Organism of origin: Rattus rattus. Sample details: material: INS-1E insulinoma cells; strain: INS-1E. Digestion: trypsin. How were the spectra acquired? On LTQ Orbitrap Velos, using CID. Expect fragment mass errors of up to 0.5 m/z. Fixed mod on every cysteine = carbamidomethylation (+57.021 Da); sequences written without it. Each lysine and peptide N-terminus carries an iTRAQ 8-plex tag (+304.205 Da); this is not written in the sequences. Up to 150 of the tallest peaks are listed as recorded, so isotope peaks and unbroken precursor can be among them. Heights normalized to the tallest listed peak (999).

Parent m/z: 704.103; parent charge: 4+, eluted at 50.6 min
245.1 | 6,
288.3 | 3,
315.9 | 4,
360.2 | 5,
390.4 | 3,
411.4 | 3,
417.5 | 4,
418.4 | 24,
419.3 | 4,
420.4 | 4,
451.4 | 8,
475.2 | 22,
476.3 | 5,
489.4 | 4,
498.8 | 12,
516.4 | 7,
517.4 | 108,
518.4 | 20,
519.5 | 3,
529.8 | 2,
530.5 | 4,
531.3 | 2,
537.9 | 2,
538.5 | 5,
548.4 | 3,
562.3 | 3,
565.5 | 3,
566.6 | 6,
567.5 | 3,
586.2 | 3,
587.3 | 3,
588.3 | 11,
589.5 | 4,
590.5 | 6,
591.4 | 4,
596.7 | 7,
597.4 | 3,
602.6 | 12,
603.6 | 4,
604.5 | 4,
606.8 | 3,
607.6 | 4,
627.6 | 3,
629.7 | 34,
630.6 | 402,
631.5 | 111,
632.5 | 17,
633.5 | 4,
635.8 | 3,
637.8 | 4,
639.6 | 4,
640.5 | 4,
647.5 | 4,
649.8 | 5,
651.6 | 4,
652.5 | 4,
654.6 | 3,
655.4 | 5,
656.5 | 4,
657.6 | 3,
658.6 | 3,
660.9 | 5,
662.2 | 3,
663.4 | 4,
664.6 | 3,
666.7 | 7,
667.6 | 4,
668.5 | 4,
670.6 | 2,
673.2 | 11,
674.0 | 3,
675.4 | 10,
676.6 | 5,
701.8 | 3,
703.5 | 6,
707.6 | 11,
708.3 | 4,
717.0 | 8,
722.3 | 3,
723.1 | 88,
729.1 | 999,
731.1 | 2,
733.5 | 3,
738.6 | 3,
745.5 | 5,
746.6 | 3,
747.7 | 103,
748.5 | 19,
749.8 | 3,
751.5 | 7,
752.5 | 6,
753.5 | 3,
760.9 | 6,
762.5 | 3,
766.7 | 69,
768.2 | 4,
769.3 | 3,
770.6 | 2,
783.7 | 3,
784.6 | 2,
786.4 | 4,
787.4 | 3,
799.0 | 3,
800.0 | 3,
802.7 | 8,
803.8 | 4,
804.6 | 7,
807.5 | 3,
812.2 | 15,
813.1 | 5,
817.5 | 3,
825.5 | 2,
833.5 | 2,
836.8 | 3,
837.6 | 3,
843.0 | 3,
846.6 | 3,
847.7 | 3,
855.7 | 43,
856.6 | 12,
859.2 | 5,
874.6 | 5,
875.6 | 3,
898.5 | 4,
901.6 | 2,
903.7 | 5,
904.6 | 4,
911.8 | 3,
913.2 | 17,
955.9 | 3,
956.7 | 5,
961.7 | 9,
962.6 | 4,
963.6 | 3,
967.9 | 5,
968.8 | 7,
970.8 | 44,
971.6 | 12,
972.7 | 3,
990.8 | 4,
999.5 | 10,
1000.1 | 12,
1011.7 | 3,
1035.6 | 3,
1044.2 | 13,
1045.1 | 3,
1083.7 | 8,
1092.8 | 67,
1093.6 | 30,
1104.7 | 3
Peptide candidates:
- LVLPM[Oxidation]DDSEPALNSLDDTRHSPA, probability 0.90
Mods: oxidation on M5 | Chemical formula: C112[13C]7H193N32[15N]O43S | Calculated mass: 2812.3856 Da | Matched intensity: 73% | Bond coverage: 6 of 22 | Source protein: Sodium/hydrogen exchanger 6 (Slc9a6, D3ZJ86) | Precursor neutral mass: 2812.383 Da | Stretches of unproven order: P4-M5, S8-E9, P10-A23
Annotation:
b(1) 418.4
b(1) isotope 419.3
b(2) 517.4
b(2) isotope 518.4
b(3) 630.6
b(3) isotope 631.5
y(20)-18^3+ or y(20)-17^3+ 723.1
y(20)^3+ 729.1
y(14)^2+ 747.7
y(21)^3+ 766.7
y(16)^2+ 855.7
y(18)^2+ 970.8
y(20)^2+ 1092.8